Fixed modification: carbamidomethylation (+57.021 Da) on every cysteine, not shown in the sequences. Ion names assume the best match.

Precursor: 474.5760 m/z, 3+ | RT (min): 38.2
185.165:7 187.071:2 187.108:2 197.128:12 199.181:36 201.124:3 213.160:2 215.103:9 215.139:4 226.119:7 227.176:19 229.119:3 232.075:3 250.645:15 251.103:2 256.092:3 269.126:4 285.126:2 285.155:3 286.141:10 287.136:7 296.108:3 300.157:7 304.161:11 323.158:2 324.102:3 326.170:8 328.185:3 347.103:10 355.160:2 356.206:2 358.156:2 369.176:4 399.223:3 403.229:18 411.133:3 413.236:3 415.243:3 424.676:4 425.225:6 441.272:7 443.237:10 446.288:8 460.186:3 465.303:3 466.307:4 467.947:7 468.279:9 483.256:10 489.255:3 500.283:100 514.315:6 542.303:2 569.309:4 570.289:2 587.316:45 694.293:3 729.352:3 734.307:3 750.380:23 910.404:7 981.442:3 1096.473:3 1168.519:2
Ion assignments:
304.161,y2 +ER
403.229,y3 +V
500.283,y4 +P
250.645,y4^2
587.316,y5 +S
750.380,y6 +Y
910.404,y7 +C
981.442,y8 +A
1096.473,y9 +D
227.176,b2 +LL
441.272,b4 +VD
287.136,y2-NH3
483.256,y4-NH3
569.309,y5-H2O
570.289,y5-NH3
285.155,y5-H2O^2
199.181,a2
185.165,internal LV-CO
187.071,internal DA
187.108,internal VD-CO
197.128,internal PV
201.124,internal VE-CO
213.160,internal LV
215.103,internal VD
229.119,internal VE
232.075,internal AC
251.103,internal YS
286.141,internal VDA
296.108,internal CY-CO
324.102,internal CY
326.170,internal PVE
328.185,internal LVD
347.103,internal DAC
399.223,internal LVDA
411.133,internal CYS
Candidate: LLVDACYSPVER 0.99
Chemical formula: C62H100N16O20S | Mass error: +2.9 ppm | Share of listed intensity explained: 77% | Bonds covered: 9 of 11 | Measured neutral mass: 1420.706 Da | Order taken from the database: E11-R12

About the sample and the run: The protein sample was treated with trypsin for digestion. Precursors were fragmented using HCD; instrument: Q Exactive.